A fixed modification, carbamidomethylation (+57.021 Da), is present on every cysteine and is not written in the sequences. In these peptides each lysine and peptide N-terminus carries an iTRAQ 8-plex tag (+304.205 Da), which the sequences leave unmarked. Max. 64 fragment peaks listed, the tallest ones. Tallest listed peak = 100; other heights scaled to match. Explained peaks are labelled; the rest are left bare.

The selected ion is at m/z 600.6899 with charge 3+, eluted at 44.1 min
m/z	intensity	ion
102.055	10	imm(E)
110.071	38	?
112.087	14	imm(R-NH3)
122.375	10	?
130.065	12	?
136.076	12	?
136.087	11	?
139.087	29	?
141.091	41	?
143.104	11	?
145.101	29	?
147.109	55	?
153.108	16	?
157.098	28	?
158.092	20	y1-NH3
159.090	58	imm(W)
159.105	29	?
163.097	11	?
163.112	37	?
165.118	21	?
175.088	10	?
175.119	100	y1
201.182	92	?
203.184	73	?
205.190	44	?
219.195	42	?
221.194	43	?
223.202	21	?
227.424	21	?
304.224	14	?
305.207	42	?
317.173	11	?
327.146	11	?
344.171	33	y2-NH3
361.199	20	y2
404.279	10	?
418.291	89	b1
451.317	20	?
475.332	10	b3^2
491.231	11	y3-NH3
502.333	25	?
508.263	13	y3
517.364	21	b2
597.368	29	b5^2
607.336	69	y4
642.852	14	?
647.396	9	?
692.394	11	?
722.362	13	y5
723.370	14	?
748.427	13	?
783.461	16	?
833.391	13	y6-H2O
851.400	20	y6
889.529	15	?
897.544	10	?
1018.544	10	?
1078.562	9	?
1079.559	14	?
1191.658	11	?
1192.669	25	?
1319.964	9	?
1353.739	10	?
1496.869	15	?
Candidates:
1) LVKEDVFWR (99%)
Precursor mass error: -4.2 ppm; Bonds covered: 8 of 8; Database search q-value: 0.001; Precursor neutral mass: 1799.048 Da; Order not shown by the fragments: none

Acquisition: organism=Capra hircus. Sample details: strain: Anhui white goat; material: ovary; itraq mix: prepubertal and pubertal ovaries. Proteins were proteolysed with trypsin. Measurements were performed with Q Exactive HF as the instrument.